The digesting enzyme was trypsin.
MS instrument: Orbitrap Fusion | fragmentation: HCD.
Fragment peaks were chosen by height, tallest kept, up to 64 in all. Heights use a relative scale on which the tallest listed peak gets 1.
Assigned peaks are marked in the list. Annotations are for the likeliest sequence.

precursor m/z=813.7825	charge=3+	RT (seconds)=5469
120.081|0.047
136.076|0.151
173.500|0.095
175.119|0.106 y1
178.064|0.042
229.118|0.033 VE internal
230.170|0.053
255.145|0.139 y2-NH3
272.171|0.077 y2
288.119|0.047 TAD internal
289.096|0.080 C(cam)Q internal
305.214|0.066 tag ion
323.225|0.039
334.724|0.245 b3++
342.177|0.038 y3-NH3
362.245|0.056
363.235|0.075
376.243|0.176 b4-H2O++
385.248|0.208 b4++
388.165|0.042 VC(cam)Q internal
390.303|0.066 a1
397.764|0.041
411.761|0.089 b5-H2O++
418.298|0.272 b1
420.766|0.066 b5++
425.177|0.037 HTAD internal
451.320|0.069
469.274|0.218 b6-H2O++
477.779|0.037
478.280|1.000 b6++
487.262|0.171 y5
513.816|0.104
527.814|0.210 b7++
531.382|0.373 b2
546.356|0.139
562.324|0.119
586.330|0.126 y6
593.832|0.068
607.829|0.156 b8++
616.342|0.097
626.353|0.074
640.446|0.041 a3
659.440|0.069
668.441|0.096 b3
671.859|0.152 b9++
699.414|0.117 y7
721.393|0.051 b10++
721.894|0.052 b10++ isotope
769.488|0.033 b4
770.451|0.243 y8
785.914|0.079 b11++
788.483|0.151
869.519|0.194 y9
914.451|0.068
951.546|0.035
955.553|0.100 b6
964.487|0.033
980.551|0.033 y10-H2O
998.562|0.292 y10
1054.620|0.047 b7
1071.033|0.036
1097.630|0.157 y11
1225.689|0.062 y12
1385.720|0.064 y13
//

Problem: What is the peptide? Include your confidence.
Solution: (tmtpro)-LLHTADVC(cam)QVEVALVGASPR, 0.99